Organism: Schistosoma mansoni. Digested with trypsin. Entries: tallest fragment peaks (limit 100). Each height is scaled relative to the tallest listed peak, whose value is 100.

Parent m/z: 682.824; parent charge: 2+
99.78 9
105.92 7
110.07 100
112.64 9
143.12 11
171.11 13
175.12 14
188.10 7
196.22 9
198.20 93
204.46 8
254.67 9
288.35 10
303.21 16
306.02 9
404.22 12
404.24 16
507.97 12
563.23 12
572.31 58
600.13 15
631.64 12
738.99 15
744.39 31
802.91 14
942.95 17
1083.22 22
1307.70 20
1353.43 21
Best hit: GLSSASNNSEDKR
Confidence in the match: 90%
Next best: nothing close
Modifications: none
Intensity explained: 9%
Bonds covered: 3 of 12
Order taken from the database: G1-L2, S3-D11
Peak assignments: a2 = 143.12, b2 = 171.11, y1 = 175.12, y2 = 303.21